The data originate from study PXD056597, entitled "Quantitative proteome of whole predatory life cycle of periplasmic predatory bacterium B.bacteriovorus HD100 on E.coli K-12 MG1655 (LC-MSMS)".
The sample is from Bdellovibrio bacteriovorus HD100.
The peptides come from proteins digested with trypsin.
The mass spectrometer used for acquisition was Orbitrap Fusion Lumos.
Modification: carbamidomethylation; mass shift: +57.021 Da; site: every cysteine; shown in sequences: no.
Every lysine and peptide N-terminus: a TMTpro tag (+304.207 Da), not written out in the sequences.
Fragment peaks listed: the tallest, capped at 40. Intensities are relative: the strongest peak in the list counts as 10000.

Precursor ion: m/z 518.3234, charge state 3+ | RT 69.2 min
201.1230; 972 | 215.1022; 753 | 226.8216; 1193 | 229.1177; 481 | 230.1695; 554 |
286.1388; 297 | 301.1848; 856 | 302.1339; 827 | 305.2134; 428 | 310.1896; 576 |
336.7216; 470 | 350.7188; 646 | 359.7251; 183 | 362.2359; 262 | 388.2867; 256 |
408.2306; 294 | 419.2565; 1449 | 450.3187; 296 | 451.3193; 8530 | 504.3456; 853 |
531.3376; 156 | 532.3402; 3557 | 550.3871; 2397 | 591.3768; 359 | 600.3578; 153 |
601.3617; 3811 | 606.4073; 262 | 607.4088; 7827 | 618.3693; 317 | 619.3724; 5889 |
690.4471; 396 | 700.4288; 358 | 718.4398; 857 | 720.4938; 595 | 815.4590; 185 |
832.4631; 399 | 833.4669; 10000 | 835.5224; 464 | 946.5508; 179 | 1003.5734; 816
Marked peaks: 201.1230 int LS, 215.1022 int VD, 229.1177 int DI, 286.1388 int DIG, 302.1339 int SVD, 305.2134 whole tag, 362.2359 b1, 419.2565 b2, 451.3193 y1, 504.3456 a3, 532.3402 b3, 550.3871 y2, 591.3768 a4, 601.3617 b4-H2O, 607.4088 y3, 619.3724 b4, 690.4471 a5, 700.4288 b5-H2O, 718.4398 b5, 720.4938 y4, 815.4590 b6-H2O, 833.4669 b6, 835.5224 y5, 946.5508 b7, 1003.5734 b8
Best candidate: GGLSVDIGVK - 99%
Molecular formula: C57[13C]14H123N13[15N]4O20; Calculated monoisotopic mass: 1551.9481 Da; Precursor error: +0.1 ppm; Share of listed intensity explained: 89%; Bonds covered: 9 of 9; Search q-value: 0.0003; From protein: Small ribosomal subunit protein bS1 (rpsA, Q6MP05); Location: 152-161; Taxon: Bdellovibrio bacteriovorus; Precursor neutral mass: 1551.948 Da; Order not shown by the fragments: none